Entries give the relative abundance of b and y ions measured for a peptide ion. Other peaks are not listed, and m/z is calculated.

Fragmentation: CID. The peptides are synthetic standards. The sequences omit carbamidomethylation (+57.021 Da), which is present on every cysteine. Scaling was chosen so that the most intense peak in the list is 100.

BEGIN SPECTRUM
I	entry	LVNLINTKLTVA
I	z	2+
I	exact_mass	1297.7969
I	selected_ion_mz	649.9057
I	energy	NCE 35
189.123   2 [y2]; 213.160   2 [b2]; 290.171   2 [y3]
327.203   6 [b3]; 373.724   3 [y7++]; 403.255   2 [y4]
440.287   12 [b4]; 448.782   4 [b8++]; 505.324   11 [b9++]
531.350   9 [y5]; 543.830   11 [y10++]; 553.371   33 [b5]
555.848   36 [b10++]; 593.364   6 [y11++]; 605.382   100 [b11++]
632.398   52 [y6]; 667.414   7 [b6]; 746.441   21 [y7]
768.461   10 [b7]; 859.525   16 [y8]; 896.556   10 [b8]
972.609   4 [y9]; 1009.640   14 [b9]; 1086.652   6 [y10]
1110.688   39 [b10]
END SPECTRUM

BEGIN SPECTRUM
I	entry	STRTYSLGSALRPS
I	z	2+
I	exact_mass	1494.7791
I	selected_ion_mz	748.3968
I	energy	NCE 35
345.188   8 [b3]; 359.204   4 [y3]; 405.211   2 [b7++]
433.722   1 [b8++]; 446.236   4 [b4]; 472.288   3 [y4]
477.238   2 [b9++]; 512.757   3 [b10++]; 525.783   4 [y10++]
543.325   6 [y5]; 569.299   4 [b11++]; 576.306   4 [y11++]
609.299   7 [b5]; 630.357   15 [y6]; 647.349   100 [b12++]
654.357   11 [y12++]; 687.378   48 [y7]; 695.875   78 [b13++]
696.331   48 [b6]; 704.881   48 [y13++]; 800.462   12 [y8]
809.415   9 [b7]; 866.437   8 [b8]; 887.495   25 [y9]
953.469   9 [b9]; 1024.506   16 [b10]; 1050.558   22 [y10]
1137.590   17 [b11]; 1151.605   30 [y11]; 1293.691   3 [b12]
END SPECTRUM

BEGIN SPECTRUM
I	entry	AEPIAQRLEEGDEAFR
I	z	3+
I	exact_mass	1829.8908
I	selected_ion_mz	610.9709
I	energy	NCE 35
201.087   4 [b2]; 504.777   7 [b9++]; 569.299   7 [b10++]
694.315   4 [y6]; 710.844   7 [y12++]; 815.913   100 [y14++]
823.358   4 [y7]
END SPECTRUM

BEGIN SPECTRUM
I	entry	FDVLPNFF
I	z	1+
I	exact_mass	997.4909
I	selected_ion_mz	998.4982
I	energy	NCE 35
362.171   1 [b3]; 475.255   2 [b4]; 524.250   100 [y4]
572.308   1 [b5]; 637.334   9 [y5]; 686.351   6 [b6]
736.403   2 [y6]; 833.419   43 [b7]; 851.430   2 [y7]
END SPECTRUM

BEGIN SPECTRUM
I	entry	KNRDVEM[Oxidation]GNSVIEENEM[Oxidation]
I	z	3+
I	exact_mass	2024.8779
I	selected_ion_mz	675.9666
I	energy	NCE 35
295.096   2 [y2]; 371.696   2 [b6++]; 409.139   4 [y3]
445.213   4 [b7++]; 473.724   1 [b8++]; 530.746   7 [b9++]
538.181   4 [y4]; 574.262   4 [b10++]; 613.342   2 [b5]
623.796   27 [b11++]; 667.224   18 [y5]; 680.338   5 [b12++]
744.859   30 [b13++]; 780.308   8 [y6]; 809.380   16 [b14++]
866.402   34 [b15++]; 879.376   2 [y7]; 889.420   2 [b7]
930.923   100 [b16++]; 949.399   1 [y16++]; 966.408   2 [y8]
END SPECTRUM

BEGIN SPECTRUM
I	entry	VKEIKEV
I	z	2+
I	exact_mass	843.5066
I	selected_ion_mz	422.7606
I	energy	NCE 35
228.171   29 [b2]; 247.129   3 [y2]; 357.213   16 [b3]
364.221   38 [b6++]; 373.226   83 [y6++]; 375.224   15 [y3]
470.297   9 [b4]; 488.308   22 [y4]; 598.392   14 [b5]
617.350   100 [y5]; 727.435   8 [b6]; 745.445   13 [y6]
END SPECTRUM

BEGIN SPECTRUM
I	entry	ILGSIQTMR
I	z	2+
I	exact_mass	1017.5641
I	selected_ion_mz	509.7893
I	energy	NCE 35
175.119   2 [y1]; 227.175   24 [b2]; 284.197   2 [b3]
306.159   2 [y2]; 371.229   3 [b4]; 396.705   3 [y7++]
407.207   5 [y3]; 453.247   8 [y8++]; 484.313   4 [b5]
535.266   9 [y4]; 612.372   2 [b6]; 648.350   6 [y5]
735.382   4 [y6]; 792.403   100 [y7]; 905.487   3 [y8]
END SPECTRUM